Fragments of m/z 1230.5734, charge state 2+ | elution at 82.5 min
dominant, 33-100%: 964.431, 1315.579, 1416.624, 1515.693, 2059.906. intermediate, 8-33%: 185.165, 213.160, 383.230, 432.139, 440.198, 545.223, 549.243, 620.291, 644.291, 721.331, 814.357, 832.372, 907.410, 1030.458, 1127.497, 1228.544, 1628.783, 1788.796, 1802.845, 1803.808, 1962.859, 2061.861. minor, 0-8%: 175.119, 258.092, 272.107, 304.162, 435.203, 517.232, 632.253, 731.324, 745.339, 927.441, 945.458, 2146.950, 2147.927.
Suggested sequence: LVTSPC(cam)C(pam)IVTSTYGWTANMER
Posterior probability: 90%
Alternatives: none
Formula: C105H166N28O34S3 | Bond coverage: 17 of 20 | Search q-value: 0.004 | Protein's organism: Homo sapiens
Labelled peaks: y1 at 175.12 | y2 at 304.16 | y3 at 435.20 | y4 at 549.24 | y6 at 721.33 | y7 at 907.41 | y8 at 964.43 | y9 at 1127.50 | y10 at 1228.54 | y11 at 1315.58 | y12 at 1416.62 | y13 at 1515.69 | y14 at 1628.78 | y16 at 1962.86 | y17 at 2059.91 | y17^2+ at 1030.46 | y18 at 2146.95 | b2 at 213.16 | b7 at 832.37 | b8 at 945.46 | b4-H2O at 383.23 | b7-H2O at 814.36 | b8-H2O at 927.44 | a2 at 185.17 | internal PC(cam) at 258.09 | internal PC(cam)C(pam) at 432.14 | internal PC(cam)C(pam)I at 545.22 | internal PC(cam)C(pam)IV at 644.29 | internal PC(cam)C(pam)IVT at 745.34

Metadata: Sample: Homo sapiens. Recorded for this sample: strain: HEK293T; material: cells; genotype: overexpression of Flag-tagged human RIPK1; treatment: anti-Flag pull-down of Flag-RIPK1; extract: anti-Flag immunoprecipitate, in-gel tryptic digest. The protein sample was treated with trypsin for digestion. Spectra were recorded on Orbitrap Fusion using HCD fragmentation.